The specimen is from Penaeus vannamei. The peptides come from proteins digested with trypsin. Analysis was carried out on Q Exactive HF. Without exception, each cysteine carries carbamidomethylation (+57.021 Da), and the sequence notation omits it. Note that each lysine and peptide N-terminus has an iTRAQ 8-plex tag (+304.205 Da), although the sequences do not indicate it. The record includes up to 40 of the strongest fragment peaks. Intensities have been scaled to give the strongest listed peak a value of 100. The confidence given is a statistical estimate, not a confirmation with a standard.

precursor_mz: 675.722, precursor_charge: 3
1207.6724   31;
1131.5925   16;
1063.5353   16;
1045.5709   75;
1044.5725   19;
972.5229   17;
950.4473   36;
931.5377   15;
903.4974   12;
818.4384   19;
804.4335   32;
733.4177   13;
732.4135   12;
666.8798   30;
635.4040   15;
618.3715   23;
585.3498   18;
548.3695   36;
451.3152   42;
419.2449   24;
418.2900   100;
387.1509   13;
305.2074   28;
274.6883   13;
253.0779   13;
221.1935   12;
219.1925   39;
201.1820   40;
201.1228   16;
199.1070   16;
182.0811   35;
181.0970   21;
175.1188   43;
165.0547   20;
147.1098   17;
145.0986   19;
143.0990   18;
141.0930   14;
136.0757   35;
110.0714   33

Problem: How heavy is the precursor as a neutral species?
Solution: With 1.00728 as the proton mass, (m/z − 1.00728) × 3 = 2024.144 Da.

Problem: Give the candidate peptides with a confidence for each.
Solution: ELAGCDLLTISPK (high, 99%)

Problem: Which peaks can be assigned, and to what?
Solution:
451.3152	y1
548.3695	y2
950.4473	b6
666.8798	y9-H2O 2+
618.3715	b3
1063.5353	b7
635.4040	y3
274.6883	y2 2+